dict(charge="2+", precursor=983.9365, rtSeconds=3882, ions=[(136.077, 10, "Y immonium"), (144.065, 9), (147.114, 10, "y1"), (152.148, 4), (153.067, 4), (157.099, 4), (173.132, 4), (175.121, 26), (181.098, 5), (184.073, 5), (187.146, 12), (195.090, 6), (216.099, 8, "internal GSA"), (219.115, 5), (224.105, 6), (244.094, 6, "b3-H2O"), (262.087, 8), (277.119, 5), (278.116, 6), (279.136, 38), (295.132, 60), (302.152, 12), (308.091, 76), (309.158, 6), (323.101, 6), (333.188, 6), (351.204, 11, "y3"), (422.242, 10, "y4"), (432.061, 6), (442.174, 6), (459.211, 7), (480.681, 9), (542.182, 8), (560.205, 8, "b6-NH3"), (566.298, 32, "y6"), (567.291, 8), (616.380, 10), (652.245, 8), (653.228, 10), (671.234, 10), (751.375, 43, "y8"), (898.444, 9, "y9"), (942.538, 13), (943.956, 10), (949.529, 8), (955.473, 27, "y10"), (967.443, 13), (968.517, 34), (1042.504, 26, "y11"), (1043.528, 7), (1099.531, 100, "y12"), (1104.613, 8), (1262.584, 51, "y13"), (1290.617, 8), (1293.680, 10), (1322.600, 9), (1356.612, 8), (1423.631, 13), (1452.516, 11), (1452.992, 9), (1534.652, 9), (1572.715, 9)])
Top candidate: SSSSNNQYGSGFGQGSAGFK - 99%
Molecular formula: C82H119N25O32
Explained intensity: 38%
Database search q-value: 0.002
Protein: Putative conserved secreted protein (A0A4D5RII3)
Protein positions: 117-136
Neutral mass: 1965.858 Da

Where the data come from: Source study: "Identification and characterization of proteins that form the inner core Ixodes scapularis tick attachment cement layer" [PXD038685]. Species in the dataset: Ixodes scapularis and Oryctolagus cuniculus. Laser-captured cement from skin cryosections extracted in urea buffer, reduced (TCEP), alkylated (iodoacetamide), trypsin-digested in solution; nanoflow reversed-phase C18 LC-MS/MS on Easy NanoLC II with Q Exactive, searched against tick and rabbit proteins. Protease for the digest: trypsin. Source instrument: Q Exactive HF.